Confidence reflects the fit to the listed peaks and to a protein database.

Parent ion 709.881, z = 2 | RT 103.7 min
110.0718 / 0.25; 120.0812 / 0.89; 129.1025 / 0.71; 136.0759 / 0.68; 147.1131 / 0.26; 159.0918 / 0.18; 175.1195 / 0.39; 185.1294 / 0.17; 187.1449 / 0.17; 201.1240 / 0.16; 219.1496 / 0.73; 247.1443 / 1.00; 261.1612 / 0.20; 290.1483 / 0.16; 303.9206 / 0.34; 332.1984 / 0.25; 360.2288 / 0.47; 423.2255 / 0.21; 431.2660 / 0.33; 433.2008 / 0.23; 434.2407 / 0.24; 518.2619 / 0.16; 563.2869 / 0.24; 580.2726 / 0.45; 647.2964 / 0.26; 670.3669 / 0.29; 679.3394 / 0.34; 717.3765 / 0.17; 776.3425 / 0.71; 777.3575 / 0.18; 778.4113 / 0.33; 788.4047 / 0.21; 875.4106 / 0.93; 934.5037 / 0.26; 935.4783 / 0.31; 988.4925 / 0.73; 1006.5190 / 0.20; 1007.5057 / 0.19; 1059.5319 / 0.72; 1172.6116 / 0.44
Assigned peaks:
mz,ion
175.1195,y1 +R
290.1483,y2 +D
518.2619,y4 +VE
647.2964,y5 +E
776.3425,y6 +E
875.4106,y7 +V
988.4925,y8 +L
1059.5319,y9 +A
1172.6116,y10 +L
247.1443,b2 +VF
360.2288,b3 +L
431.2660,b4 +A
219.1496,a2
185.1294,int. LA
261.1612,int. FL
332.1984,int. FLA
120.0812,imm(F)
Potential peptides: {"VFLALVEEVEDR": "99%"}
Modifications: none | Elemental formula: C64H103N15O21 | Calculated monoisotopic mass: 1417.7453 Da | Intensity explained: 56% | Bond coverage: 9 of 11 | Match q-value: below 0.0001 | Protein match: Protein unc-45 homolog A (Unc45a, Q99KD5) | Residues: 670-681 | Taxon: Mus musculus | Neutral mass: 1417.747 Da | Residues whose order the peaks leave open: V1-F2, V9-E10

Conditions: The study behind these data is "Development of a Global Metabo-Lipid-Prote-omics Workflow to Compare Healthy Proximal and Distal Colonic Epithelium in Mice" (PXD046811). Sample from Mus musculus. Digestion was done with trypsin. Peptides were fragmented with HCD and the spectra were recorded on Q Exactive HF-X.